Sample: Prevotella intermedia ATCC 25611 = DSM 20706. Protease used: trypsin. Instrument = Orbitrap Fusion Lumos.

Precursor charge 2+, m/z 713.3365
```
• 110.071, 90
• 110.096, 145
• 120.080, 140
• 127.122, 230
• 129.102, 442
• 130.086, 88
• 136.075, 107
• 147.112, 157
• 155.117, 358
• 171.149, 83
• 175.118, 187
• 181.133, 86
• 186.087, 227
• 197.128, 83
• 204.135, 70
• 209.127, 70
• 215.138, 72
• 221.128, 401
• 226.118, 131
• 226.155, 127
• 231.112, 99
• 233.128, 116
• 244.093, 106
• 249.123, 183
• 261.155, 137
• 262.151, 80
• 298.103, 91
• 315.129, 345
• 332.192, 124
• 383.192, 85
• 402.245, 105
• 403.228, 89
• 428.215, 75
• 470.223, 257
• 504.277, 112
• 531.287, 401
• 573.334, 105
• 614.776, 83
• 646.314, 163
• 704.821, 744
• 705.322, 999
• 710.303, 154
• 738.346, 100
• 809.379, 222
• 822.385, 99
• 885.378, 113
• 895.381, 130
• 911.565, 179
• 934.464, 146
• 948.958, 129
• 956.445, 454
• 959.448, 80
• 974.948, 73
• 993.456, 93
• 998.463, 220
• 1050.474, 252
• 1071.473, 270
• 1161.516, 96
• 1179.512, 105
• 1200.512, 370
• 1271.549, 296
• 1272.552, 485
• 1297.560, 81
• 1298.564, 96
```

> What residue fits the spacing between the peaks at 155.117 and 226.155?
The interval measures 71.038 and matches alanine (A), residue mass 71.037.

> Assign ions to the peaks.
y1 +R at 175.118, y3 +NL at 402.245, y4 +E at 531.287, y5 +D at 646.314, y6 +Y at 809.379, y7 +F at 956.445, y8 +D at 1071.473, y9 +E at 1200.512, y10 +A at 1271.549, b1 +[Delta:H(2)C(2)]-K at 155.117, b2 +A at 226.155, b4 +ED at 470.223, b7 +FYD at 895.381, b2-NH3 at 209.127, a1 at 127.122, prec-NH3++ at 704.821, Imm-F at 120.080, Imm-Y at 136.075, prec-NH3++ isotope at 705.322

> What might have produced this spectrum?
[Delta:H(2)C(2)]-KAEDFYDENLR
ID confidence: 85%